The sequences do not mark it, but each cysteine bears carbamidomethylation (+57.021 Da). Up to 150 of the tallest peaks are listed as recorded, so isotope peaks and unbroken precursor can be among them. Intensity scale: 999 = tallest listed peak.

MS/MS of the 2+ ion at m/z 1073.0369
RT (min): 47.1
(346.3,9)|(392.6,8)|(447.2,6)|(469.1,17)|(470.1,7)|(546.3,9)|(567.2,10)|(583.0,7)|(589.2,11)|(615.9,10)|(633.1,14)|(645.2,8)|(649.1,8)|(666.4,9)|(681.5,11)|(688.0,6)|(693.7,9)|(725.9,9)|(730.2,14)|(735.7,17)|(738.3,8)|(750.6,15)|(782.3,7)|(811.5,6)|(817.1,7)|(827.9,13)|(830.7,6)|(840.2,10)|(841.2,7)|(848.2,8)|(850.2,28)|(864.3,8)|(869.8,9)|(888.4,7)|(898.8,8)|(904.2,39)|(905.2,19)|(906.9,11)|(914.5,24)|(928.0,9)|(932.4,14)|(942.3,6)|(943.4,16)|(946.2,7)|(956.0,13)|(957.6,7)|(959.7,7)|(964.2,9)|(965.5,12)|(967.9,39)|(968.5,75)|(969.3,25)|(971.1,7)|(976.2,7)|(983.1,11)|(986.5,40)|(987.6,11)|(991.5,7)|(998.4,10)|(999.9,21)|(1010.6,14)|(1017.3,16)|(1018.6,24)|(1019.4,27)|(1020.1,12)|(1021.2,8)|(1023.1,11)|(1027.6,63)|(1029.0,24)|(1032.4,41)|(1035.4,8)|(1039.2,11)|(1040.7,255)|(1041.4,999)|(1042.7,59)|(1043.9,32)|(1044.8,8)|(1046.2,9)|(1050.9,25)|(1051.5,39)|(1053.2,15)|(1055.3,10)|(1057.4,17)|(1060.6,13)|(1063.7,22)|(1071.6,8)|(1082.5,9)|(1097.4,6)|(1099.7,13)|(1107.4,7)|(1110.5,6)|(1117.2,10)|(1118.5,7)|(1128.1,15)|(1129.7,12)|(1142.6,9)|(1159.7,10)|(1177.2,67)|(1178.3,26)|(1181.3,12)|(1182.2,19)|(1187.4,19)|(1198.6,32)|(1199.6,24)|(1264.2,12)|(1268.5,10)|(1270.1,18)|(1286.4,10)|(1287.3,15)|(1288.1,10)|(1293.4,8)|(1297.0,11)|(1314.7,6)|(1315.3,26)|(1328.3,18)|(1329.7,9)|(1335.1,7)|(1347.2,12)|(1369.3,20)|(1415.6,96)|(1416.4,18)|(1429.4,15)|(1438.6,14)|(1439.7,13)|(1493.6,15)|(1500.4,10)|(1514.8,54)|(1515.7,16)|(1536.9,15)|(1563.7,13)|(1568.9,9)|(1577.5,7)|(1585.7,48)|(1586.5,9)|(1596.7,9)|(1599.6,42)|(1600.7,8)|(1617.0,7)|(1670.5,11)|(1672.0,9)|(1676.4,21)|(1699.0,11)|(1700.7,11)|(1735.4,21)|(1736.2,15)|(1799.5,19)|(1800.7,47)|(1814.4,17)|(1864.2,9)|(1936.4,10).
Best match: no confident match

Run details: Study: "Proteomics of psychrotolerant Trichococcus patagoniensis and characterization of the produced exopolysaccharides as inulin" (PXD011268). Derived from Trichococcus patagoniensis. Conditions of this sample: strain: DSM 18806T; material: cells; treatment: growth at 0 °C; extract: French press lysate, in-gel tryptic digest; fraction: gel slice d. Proteins were digested with trypsin. Spectra from LTQ Orbitrap, fragmentation method CID. MS2 resolution: low (0.5 m/z tolerance).